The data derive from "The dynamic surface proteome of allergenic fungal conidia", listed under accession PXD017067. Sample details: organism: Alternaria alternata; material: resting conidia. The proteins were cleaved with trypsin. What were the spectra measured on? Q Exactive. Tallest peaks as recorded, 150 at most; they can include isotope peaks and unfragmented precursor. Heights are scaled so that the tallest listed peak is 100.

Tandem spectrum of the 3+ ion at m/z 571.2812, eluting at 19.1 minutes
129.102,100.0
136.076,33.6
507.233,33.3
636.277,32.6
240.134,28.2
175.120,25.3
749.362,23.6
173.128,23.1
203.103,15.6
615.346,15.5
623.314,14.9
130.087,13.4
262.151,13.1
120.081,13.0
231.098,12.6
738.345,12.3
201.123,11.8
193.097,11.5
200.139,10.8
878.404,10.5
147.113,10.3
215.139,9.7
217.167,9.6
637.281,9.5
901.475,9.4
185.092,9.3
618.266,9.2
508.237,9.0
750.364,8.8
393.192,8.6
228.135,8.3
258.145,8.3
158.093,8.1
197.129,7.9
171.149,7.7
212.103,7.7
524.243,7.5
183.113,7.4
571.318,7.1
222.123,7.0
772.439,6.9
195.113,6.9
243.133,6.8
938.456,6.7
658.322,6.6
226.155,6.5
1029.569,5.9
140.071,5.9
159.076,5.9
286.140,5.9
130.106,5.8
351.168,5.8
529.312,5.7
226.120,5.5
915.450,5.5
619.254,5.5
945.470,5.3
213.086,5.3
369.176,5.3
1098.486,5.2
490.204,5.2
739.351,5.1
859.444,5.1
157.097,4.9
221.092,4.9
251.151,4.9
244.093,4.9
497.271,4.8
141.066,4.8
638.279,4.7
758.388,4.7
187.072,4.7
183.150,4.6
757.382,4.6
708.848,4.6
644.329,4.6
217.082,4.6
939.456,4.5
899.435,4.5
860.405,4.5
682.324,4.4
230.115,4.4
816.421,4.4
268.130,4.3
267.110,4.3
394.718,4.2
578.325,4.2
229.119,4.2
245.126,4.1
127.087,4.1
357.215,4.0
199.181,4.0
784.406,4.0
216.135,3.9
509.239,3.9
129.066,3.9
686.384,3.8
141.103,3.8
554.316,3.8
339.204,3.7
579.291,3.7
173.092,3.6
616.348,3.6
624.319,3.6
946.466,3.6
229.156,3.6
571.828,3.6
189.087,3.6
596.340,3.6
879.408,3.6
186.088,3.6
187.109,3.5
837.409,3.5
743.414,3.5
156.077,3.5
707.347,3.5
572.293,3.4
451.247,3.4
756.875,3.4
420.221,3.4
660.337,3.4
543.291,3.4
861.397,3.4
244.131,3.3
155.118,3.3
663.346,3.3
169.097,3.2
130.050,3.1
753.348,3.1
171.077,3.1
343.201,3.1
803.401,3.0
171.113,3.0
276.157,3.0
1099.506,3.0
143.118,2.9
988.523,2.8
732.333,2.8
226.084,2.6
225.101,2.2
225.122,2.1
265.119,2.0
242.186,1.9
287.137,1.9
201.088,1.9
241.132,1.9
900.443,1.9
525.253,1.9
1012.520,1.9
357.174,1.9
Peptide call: EKEKVGYELENMSR - firm
Elemental formula: C72H118N20O26S | Error: -1.7 ppm | Matched intensity: 32% | Cleavages seen: 9 of 13 | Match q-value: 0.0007 | Protein match: 26S proteasome regulatory subunit RPN2 (AA0117_g11112, A0A177E5A1) | Location: 986-999 | Observed mass: 1710.822 Da | Order not fixed by the main ion series: E1-K2, E3-V5, G6-Y7
Explained peaks:
136.08	Y immonium
507.23	y4
636.28	y5
240.13	b2-H2O
175.12	y1
749.36	y6
262.15	y2
878.40	y7
637.28	y5 13C
185.09	b3-H2O^2
618.27	y5-H2O
508.24	y4 13C
750.36	y6 13C
393.19	y3
258.15	b2
158.09	y1-NH3
619.25	y5-NH3
945.47	b8-H2O
369.18	b3-H2O
1098.49	y9
490.20	y4-NH3
497.27	b4-H2O
638.28	y5 13C2
816.42	b7-H2O
245.13	y2-NH3
357.22	int(EKV)
509.24	y4 13C2
339.20	int(EKV-H2O)
946.47	b8-H2O 13C
596.34	b5-H2O
879.41	y7 13C
732.33	y6-NH3